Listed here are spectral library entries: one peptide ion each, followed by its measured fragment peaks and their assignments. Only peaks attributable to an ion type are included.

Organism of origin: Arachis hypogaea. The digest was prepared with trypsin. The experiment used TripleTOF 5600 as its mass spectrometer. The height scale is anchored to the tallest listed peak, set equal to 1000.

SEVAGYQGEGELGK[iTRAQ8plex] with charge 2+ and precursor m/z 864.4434
Mz 136.08 Int 123 Y immonium
Mz 189.09 Int 95 a2
Mz 217.08 Int 280 b2
Mz 316.15 Int 354 b3
Mz 349.15 Int 88 GYQ internal
Mz 369.18 Int 67 b4-H2O
Mz 387.19 Int 75 b4
Mz 420.19 Int 63 AGYQ internal
Mz 426.20 Int 151 b5-H2O
Mz 444.21 Int 140 b5
Mz 508.33 Int 485 y2
Mz 621.42 Int 328 y3
Mz 735.32 Int 88 b7
Mz 750.46 Int 82 y4
Mz 792.34 Int 81 b8
Mz 807.49 Int 293 y5
Mz 993.54 Int 1000 y7
Mz 1104.58 Int 232 y8-NH3
Mz 1107.47 Int 74 b11
Mz 1121.60 Int 247 y8
Mz 1202.53 Int 62 b12-H2O
Mz 1284.68 Int 151 y9
Mz 1341.68 Int 130 y10
Mz 1412.73 Int 115 y11
Mz 1511.80 Int 111 y12
Mz 1727.87 Int 205 prec
How sure: 99%

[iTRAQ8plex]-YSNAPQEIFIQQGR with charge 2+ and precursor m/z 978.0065
Mz 232.14 Int 151 y2
Mz 440.27 Int 199 a1
Mz 468.27 Int 850 b1
Mz 488.26 Int 204 y4
Mz 537.29 Int 129 b2-H2O
Mz 555.31 Int 217 b2
Mz 601.35 Int 129 y5
Mz 669.34 Int 603 b3
Mz 740.38 Int 847 b4
Mz 748.40 Int 164 y6
Mz 861.51 Int 272 y7
Mz 969.03 Int 136 prec-H2O++
Mz 969.51 Int 258 prec-NH3++
Mz 1094.52 Int 177 b7
Mz 1215.66 Int 1000 y10
Mz 1286.69 Int 218 y11
Mz 1487.74 Int 371 y13
How sure: 99%